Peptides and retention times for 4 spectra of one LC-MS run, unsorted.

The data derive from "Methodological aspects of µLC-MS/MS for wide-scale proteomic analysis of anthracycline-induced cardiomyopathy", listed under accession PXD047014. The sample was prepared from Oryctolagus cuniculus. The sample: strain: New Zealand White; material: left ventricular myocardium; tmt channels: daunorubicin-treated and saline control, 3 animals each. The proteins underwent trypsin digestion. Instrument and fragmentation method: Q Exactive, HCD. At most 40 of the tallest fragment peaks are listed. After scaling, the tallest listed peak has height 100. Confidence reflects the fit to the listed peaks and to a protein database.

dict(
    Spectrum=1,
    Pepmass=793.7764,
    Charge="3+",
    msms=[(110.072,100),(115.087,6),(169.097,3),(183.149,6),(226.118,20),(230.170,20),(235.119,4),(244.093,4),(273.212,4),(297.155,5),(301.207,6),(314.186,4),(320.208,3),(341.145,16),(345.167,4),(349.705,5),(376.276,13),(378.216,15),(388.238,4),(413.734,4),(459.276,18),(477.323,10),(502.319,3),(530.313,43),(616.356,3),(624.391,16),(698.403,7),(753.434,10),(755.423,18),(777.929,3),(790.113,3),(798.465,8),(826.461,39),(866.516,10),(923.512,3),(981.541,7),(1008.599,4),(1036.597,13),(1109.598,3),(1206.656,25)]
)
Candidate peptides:
1. [TMT6plex]-ASAAPAGAPLHPQDLEFTK[TMT6plex] - 99%
Ion assignments: 376.28 is y1; 477.32 is y2; 624.39 is y3; 753.43 is y4; 866.52 is y5; 981.54 is y6; 1109.60 is y7; 1206.66 is y8; 301.21 is b1; 388.24 is b2; 459.28 is b3; 530.31 is b4; 698.40 is b6; 755.42 is b7; 826.46 is b8; 923.51 is b9; 1036.60 is b10; 273.21 is a1; 502.32 is a4; 798.47 is a8; 1008.60 is a10; 169.10 is int(AP); 226.12 is int(PQ); 235.12 is int(HP); 244.09 is int(QD); 297.16 is int(APAG); 341.15 is int(PQD); 110.07 is imm H; 230.17 is intact tag
RT (min): 175.3

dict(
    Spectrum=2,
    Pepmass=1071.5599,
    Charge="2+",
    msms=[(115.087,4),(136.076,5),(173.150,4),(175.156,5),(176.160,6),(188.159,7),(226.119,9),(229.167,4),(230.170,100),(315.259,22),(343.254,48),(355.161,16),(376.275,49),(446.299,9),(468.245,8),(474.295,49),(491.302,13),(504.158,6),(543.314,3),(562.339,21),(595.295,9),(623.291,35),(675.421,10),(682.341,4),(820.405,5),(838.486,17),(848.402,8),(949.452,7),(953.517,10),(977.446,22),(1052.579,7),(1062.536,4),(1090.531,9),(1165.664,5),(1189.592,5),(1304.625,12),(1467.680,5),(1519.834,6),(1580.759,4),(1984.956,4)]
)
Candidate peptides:
1. [TMT6plex]-LMC[Methylthio]PQEIVDYIADK[TMT6plex] - 99%
Ion assignments: 376.28 is y1; 491.30 is y2; 562.34 is y3; 675.42 is y4; 838.49 is y5; 953.52 is y6; 1052.58 is y7; 1165.66 is y8; 343.25 is b1; 474.30 is b2; 623.29 is b3; 848.40 is b5; 977.45 is b6; 1090.53 is b7; 1189.59 is b8; 1304.63 is b9; 1467.68 is b10; 1580.76 is b11; 315.26 is a1; 446.30 is a2; 595.30 is a3; 820.41 is a5; 949.45 is a6; 1062.54 is a7; 226.12 is int(PQ); 355.16 is int(PQE); 468.25 is int(PQEI); 504.16 is int(C[Methylthio]PQE); 682.34 is int(PQEIVD); 136.08 is imm Y; 230.17 is intact tag
RT (min): 251.8

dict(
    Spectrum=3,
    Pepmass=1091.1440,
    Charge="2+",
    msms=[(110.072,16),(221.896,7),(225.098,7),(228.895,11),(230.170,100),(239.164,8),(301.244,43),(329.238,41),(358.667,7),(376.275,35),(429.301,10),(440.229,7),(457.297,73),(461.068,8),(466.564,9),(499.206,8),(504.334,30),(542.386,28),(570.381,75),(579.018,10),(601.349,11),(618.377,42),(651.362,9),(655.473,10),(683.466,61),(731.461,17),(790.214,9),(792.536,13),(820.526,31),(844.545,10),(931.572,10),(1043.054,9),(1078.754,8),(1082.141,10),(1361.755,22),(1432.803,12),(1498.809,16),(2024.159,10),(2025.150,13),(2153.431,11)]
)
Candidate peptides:
1. [TMT6plex]-VQLLHSQNTSLINQK[TMT6plex] - 99%
Ion assignments: 376.28 is y1; 504.33 is y2; 618.38 is y3; 731.46 is y4; 844.55 is y5; 931.57 is y6; 1361.76 is y10; 1498.81 is y11; 329.24 is b1; 457.30 is b2; 570.38 is b3; 683.47 is b4; 820.53 is b5; 601.35 is y3-NH3; 1432.80 is b11-H2O; 301.24 is a1; 429.30 is a2; 542.39 is a3; 655.47 is a4; 1082.14 is prec-H2O++; 225.10 is int(HS); 110.07 is imm H; 230.17 is intact tag
RT (min): 165.1

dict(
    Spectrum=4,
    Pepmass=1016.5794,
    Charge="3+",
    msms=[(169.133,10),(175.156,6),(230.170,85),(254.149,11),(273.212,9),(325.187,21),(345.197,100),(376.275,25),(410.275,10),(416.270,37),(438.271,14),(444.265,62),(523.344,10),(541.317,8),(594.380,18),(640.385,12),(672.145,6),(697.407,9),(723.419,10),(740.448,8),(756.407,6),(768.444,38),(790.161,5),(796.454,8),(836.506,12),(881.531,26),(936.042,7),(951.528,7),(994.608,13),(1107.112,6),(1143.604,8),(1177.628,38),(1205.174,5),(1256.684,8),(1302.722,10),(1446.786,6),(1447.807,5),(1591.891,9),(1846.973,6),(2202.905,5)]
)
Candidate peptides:
1. [TMT6plex]-DVPVGAIIC[Methylthio]ITVGK[TMT6plex]PEDIEAFK[TMT6plex] - 99%
Ion assignments: 376.28 is y1; 523.34 is y2; 594.38 is y3; 723.42 is y4; 836.51 is y5; 951.53 is y6; 1177.63 is y8; 1591.89 is y10; 796.45 is y10++; 1302.72 is y20++; 345.20 is b1; 444.27 is b2; 541.32 is b3; 640.39 is b4; 697.41 is b5; 768.44 is b6; 881.53 is b7; 994.61 is b8; 1143.60 is b9; 1256.68 is b10; 936.04 is b14++; 416.27 is a2; 740.45 is a6; 254.15 is int(PVG); 325.19 is int(PVGA); 438.27 is int(PVGAI); 230.17 is intact tag
RT (min): 252.6